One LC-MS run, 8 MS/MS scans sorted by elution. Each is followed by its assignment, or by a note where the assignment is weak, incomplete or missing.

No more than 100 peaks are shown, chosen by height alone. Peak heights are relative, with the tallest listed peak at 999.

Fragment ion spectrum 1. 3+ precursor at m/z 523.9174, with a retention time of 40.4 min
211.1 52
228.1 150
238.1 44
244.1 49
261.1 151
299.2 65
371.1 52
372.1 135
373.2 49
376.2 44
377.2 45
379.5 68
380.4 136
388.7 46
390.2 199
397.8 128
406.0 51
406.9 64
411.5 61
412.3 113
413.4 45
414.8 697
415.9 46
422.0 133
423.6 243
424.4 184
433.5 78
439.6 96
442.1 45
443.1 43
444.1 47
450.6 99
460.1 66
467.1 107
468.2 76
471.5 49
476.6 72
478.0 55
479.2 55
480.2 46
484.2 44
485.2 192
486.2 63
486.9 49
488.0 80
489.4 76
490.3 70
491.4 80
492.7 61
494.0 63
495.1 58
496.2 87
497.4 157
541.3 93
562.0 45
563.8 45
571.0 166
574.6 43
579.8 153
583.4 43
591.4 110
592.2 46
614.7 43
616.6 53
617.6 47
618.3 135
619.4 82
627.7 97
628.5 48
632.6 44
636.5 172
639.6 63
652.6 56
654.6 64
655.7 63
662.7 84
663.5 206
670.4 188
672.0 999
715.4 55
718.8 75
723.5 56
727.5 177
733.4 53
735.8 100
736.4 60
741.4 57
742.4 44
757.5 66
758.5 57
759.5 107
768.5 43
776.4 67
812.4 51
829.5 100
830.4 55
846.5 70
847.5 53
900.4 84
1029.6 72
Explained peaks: no assignments
Rank 1: unassigned

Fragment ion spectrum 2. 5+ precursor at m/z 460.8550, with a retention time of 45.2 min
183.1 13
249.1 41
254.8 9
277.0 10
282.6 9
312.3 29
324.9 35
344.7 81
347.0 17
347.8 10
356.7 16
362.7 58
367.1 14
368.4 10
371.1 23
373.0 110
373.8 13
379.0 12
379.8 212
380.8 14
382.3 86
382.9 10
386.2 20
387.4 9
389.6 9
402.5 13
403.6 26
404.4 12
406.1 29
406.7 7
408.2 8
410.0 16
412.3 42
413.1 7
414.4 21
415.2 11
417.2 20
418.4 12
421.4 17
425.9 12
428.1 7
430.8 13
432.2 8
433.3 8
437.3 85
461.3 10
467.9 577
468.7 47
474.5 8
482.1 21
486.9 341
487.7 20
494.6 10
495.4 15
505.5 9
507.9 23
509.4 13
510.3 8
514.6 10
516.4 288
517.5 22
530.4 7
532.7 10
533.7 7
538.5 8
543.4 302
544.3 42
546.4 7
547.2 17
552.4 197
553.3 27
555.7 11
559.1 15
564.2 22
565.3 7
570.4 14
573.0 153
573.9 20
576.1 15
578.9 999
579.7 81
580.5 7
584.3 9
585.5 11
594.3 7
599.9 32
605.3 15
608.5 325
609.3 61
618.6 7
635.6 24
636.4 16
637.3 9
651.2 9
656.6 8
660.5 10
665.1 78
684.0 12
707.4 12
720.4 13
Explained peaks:
| m/z | ion |
|---|---|
| 344.7 | b10³⁺ |
| 379.8 | y6²⁺ |
| 382.3 | b11³⁺ |
| 437.3 | y7²⁺ |
| 467.9 | b9²⁺ |
| 486.9 | y8²⁺ |
| 516.4 | b10²⁺ |
| 543.4 | y9²⁺ |
| 573.0 | b11²⁺ |
| 578.9 | y10²⁺ |
| 608.5 | b12²⁺ |
| 635.6 | y11²⁺ |
| 665.1 | b13²⁺ |
Rank 1: KVAAGHELQPLAIVDQRPS(fo)SR
Certainty: tentative, 45%
Other contenders: KVAAGHELQPLAIVDQRPSS(fo)R - tentative, 45%

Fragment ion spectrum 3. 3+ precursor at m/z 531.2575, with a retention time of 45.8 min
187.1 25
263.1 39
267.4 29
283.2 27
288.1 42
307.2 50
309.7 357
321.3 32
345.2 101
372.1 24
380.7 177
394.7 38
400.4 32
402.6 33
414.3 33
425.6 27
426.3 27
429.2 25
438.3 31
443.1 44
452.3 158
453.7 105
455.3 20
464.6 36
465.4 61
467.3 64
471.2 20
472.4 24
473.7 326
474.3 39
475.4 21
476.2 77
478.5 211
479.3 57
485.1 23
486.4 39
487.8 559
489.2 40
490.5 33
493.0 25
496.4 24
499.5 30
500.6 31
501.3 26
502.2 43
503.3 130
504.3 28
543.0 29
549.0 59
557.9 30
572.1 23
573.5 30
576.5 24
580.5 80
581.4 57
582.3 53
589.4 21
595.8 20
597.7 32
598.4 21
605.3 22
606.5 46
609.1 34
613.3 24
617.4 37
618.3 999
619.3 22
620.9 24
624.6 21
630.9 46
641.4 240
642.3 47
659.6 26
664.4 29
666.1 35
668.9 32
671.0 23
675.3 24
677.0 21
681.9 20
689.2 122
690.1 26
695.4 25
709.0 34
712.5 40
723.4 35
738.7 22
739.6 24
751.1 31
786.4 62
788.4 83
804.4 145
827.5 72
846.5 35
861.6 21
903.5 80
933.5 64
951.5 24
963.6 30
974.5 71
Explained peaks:
| m/z | ion |
|---|---|
| 309.7 | y5²⁺ |
| 345.2 | y6²⁺ |
| 452.3 | b7²⁺ |
| 487.8 | b8²⁺ |
| 503.3 | y4-H2O |
| 504.3 | y4-H2O+i |
| 618.3 | y5 |
| 619.3 | y5+i |
| 641.4 | b5 |
| 642.3 | b5+i |
| 689.2 | y6 |
| 690.1 | y6+i |
| 788.4 | b6 |
| 804.4 | y7 |
| 903.5 | b7 |
| 951.5 | y8 |
| 974.5 | b8 |
Rank 1: LHQVYFDAPS(fo)C(cam)VK
Certainty: good, 85%
Intensity explained: 47%

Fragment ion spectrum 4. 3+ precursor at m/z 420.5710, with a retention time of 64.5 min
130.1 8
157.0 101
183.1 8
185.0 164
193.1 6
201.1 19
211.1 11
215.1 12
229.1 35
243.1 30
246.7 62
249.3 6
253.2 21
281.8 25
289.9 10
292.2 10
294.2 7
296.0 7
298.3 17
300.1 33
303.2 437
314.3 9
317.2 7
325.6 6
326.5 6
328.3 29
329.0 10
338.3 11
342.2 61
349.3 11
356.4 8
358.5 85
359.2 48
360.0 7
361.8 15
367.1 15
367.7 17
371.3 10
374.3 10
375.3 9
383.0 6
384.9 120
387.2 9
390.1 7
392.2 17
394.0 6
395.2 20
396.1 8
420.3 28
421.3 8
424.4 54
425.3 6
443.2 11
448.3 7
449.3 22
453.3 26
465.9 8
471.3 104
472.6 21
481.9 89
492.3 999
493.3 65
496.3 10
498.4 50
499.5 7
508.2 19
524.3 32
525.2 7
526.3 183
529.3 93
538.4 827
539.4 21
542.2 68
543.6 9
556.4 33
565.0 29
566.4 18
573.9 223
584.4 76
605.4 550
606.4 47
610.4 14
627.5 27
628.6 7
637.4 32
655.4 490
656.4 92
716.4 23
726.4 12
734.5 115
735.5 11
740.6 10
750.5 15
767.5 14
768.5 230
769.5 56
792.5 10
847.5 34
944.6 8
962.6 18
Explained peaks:
| m/z | ion |
|---|---|
| 157.0 | a2 or y1-H2O |
| 185.0 | b2 |
| 246.7 | y4²⁺ |
| 303.2 | y5²⁺ |
| 328.3 | b6²⁺ |
| 384.9 | b7²⁺ |
| 424.4 | y7²⁺ |
| 481.9 | y8²⁺ |
| 492.3 | y4 |
| 493.3 | y4+i |
| 526.3 | b5 |
| 529.3 | y9-H2O²⁺ |
| 538.4 | y9²⁺ |
| 573.9 | y10²⁺ |
| 605.4 | y5 |
| 606.4 | y5+i |
| 637.4 | b6-H2O |
| 655.4 | b6 |
| 656.4 | b6+i |
| 716.4 | y6-H2O |
| 734.5 | y6 |
| 735.5 | y6+i |
| 768.5 | b7 |
| 769.5 | b7+i |
| 847.5 | y7 |
Rank 1: LALDLEIAT(-h2o)YR
Certainty: fair, 75%
Other contenders: LALDIEIAT(-h2o)YR - speculative, 10%

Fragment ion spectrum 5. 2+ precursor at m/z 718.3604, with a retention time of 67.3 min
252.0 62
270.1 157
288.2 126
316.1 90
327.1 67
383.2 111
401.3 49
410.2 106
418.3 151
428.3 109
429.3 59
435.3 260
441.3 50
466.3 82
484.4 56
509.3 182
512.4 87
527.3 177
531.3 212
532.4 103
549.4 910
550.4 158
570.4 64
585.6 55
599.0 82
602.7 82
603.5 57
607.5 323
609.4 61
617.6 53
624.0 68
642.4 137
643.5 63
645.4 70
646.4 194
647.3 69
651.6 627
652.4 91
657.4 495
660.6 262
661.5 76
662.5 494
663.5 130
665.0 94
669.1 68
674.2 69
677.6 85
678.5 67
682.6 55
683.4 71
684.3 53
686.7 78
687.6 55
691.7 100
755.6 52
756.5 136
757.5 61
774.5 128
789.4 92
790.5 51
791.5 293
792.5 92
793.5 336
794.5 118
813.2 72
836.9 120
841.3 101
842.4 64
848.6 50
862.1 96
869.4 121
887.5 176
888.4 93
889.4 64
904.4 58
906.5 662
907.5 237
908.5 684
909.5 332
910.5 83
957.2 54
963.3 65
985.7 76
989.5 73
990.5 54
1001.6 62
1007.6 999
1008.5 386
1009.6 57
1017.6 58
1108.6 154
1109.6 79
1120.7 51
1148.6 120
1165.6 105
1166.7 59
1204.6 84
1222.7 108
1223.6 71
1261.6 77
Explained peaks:
| m/z | ion |
|---|---|
| 288.2 | y2 or a3 |
| 316.1 | b3 |
| 401.3 | a4 |
| 418.3 | y3-NH3 |
| 435.3 | y3 |
| 512.4 | b5-H2O |
| 531.3 | y4-H2O |
| 549.4 | y4 |
| 550.4 | y4+i |
| 662.5 | y5 |
| 663.5 | y5+i |
| 669.1 | y11²⁺ |
| 774.5 | y6-NH3 or b7 |
| 791.5 | y6 |
| 792.5 | y6+i |
| 869.4 | b8-H2O |
| 887.5 | b8 |
| 888.4 | b8+i |
| 906.5 | y7 |
| 907.5 | y7+i |
| 989.5 | y8-H2O |
| 1001.6 | b9 |
| 1007.6 | y8 |
| 1008.5 | y8+i |
| 1120.7 | y9 |
| 1148.6 | b10 |
| 1204.6 | y10-NH3 |
| 1261.6 | b11 |
Rank 1: (fo)-ADTLTDEINFLR
Certainty: tentative, 60%
Other contenders: ADT(fo)LTDEINFLR - speculative, 25%

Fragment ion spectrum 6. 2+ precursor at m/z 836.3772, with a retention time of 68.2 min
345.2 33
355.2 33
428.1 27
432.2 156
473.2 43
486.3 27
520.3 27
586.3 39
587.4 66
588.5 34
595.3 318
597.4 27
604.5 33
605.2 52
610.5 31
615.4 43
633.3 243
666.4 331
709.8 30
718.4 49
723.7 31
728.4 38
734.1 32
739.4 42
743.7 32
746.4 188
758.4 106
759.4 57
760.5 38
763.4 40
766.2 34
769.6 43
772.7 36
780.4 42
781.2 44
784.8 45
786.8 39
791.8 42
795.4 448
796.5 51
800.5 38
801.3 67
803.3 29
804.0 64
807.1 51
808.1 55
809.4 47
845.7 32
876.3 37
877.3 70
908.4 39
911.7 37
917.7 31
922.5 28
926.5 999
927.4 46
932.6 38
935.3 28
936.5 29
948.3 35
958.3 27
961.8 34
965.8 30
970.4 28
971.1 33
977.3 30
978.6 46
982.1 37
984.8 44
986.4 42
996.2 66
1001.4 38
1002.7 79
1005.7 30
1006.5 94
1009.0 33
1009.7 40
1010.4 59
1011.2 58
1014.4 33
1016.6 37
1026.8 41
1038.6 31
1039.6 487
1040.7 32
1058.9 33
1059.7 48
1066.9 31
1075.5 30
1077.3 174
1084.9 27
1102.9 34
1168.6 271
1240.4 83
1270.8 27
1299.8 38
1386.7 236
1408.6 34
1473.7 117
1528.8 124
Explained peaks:
| m/z | ion |
|---|---|
| 355.2 | b3-H2O |
| 432.2 | y4 |
| 595.3 | y5 |
| 605.2 | a5 |
| 633.3 | b5 |
| 666.4 | y6 |
| 718.4 | a6 |
| 728.4 | b6-H2O |
| 746.4 | b6 |
| 795.4 | y7 |
| 796.5 | y7+i |
| 877.3 | b7 |
| 908.4 | y8-H2O |
| 926.5 | y8 |
| 927.4 | y8+i |
| 1006.5 | b8 |
| 1039.6 | y9 |
| 1040.7 | y9+i |
| 1077.3 | b9 |
| 1168.6 | y10 |
| 1240.4 | b10 |
| 1408.6 | b12-H2O |
Rank 1: (fo)-WSAMEIMEAYSVAR
Certainty: good, 85%
Other contenders: WS(fo)AMEIMEAYSVAR - speculative, 5%
Intensity explained: 55%

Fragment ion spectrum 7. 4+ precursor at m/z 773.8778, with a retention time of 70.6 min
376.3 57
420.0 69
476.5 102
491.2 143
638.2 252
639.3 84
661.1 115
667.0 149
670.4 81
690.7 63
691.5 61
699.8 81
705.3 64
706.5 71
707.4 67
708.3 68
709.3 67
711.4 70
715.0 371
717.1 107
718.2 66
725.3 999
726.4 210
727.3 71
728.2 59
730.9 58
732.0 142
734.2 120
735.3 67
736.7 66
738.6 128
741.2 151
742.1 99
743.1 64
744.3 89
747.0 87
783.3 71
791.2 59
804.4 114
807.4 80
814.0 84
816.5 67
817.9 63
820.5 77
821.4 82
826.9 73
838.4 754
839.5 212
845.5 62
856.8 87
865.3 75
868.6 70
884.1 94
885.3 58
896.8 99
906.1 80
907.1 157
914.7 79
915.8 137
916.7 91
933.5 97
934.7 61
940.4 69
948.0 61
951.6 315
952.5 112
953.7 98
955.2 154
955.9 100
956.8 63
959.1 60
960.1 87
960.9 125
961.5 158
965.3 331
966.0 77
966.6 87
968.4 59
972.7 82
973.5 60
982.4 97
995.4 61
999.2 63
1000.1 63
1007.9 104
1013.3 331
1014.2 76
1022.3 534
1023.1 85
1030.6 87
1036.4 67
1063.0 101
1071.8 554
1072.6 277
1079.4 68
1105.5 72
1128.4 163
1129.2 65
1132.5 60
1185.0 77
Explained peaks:
| m/z | ion |
|---|---|
| 491.2 | y4 or b4 |
| 638.2 | y5 |
| 639.3 | y5+i |
| 708.3 | y6-NH3 |
| 725.3 | y6 |
| 726.4 | y6+i |
| 804.4 | b7 |
| 821.4 | y7-NH3 |
| 838.4 | y7 |
| 839.5 | y7+i |
| 951.6 | y8 |
| 952.5 | y8+i |
| 965.3 | b17²⁺ |
| 1022.3 | b18²⁺ |
| 1071.8 | b19²⁺ |
| 1128.4 | b20²⁺ |
| 1132.5 | b10 |
Rank 1: VLYDAEISQIHQS(fo)VTDTNVILSM(ox)DNSR
Certainty: tentative, 45%
Other contenders: VLYDAEIS(fo)QIHQSVTDTNVILSM(ox)DNSR - speculative, 25%; VLYDAEISQIHQSVT(fo)DTNVILSM(ox)DNSR - speculative, 10%
From protein: Keratin, type II cytoskeletal 2 epidermal (KRT2, P35908) | Protein positions: 315-341 | Organism: Homo sapiens

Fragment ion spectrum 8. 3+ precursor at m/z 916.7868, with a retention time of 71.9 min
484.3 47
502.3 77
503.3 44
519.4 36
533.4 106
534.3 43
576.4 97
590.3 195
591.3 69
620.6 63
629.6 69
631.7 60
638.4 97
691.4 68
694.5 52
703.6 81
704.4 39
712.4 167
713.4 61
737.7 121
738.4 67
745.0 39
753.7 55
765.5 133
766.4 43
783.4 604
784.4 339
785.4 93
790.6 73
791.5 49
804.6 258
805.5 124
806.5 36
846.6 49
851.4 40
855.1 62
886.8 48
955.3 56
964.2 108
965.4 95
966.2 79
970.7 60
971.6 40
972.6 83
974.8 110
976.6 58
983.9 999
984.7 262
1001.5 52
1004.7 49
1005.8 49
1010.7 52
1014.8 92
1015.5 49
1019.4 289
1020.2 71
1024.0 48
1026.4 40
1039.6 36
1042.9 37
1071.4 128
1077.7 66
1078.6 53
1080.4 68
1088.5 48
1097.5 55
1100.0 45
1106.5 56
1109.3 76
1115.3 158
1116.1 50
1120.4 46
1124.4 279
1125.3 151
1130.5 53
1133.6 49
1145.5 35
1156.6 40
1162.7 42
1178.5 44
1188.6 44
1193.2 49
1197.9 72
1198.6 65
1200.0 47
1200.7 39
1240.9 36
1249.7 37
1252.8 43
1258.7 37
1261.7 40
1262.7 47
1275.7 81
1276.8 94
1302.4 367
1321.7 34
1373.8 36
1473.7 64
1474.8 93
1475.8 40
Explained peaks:
| m/z | ion |
|---|---|
| 502.3 | b5 |
| 533.4 | y4 |
| 534.3 | y4+i |
| 590.3 | y5 |
| 591.3 | y5+i |
| 638.4 | y12²⁺ |
| 703.6 | y6 |
| 704.4 | y6+i |
| 712.4 | b7 |
| 713.4 | b7+i |
| 737.7 | b14²⁺ or y14-H2O²⁺ |
| 765.5 | b8-H2O |
| 766.4 | b8-H2O+i |
| 783.4 | b8 |
| 784.4 | b8+i |
| 804.6 | y7 |
| 805.5 | y7+i |
| 964.2 | b19-H2O²⁺ |
| 983.9 | y18²⁺ |
| 1019.4 | y19²⁺ |
| 1124.4 | y21²⁺ |
| 1200.7 | b11 |
| 1258.7 | y12-NH3 |
| 1275.7 | y12 |
Rank 1: APSVFPLAPC(cam)C(cam)GDTPSSTVTLGC(pam)LVK
Certainty: fair, 70%

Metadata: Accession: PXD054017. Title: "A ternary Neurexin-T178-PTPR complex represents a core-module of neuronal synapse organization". Species listed for the study: Mus musculus and Rattus norvegicus. The proteins were cleaved with trypsin. Fragment tolerance: 0.5 m/z.